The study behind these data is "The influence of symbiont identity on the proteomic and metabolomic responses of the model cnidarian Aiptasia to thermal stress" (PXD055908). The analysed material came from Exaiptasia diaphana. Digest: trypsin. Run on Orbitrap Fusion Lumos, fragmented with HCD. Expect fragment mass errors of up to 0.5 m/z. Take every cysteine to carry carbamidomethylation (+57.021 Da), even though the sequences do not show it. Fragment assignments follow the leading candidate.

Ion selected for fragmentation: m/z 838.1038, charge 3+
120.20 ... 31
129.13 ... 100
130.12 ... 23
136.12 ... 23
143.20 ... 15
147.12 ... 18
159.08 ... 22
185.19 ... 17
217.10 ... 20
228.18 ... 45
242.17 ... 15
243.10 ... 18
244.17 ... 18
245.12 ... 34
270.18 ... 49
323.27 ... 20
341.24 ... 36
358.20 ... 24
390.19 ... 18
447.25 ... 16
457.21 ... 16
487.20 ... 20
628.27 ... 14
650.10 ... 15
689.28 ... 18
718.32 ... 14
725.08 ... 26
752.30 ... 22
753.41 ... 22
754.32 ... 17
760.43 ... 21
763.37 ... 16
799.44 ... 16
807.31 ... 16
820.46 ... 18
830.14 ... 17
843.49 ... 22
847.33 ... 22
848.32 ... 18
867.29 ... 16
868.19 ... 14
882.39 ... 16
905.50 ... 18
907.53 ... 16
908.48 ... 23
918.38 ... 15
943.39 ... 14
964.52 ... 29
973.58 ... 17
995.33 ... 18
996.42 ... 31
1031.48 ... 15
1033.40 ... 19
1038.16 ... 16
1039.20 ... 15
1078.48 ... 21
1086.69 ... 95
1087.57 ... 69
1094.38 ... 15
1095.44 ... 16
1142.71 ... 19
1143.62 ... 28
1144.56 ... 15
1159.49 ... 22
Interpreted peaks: y1-H2O = 129.13, y18 2+ = 1086.69, b2 = 228.18, b3 = 341.24, Imm-F = 120.20, y16 2+ or b17-H2O 2+ = 964.52, Imm-Y = 136.12, y6 = 752.30, y14 2+ = 843.49, b3-H2O = 323.27, y2-NH3 = 243.10, y1 = 147.12, y8 = 995.33, b17 2+ or b8-NH3 = 973.58, y17 2+ or b18-H2O 2+ = 1038.16, y7 = 867.29, y9 = 1094.38, y2-H2O = 242.17
Hits:
1. VKLPFIEYQGDKVQDANFCIK 0.99
PTMs: only the fixed ones; Elemental formula: C115H178N28O33S; Calculated mass: 2511.2832 Da; Error: +2.5 ppm; Intensity explained: 37%; Bonds covered: 8 of 20; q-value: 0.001; Source protein: Failed axon connections protein (A0A913XQ18); Protein positions: 108-128; Species: Exaiptasia diaphana; Order not fixed by the main ion series: V1-K2, P4-E7, Y8-K12, A16-I20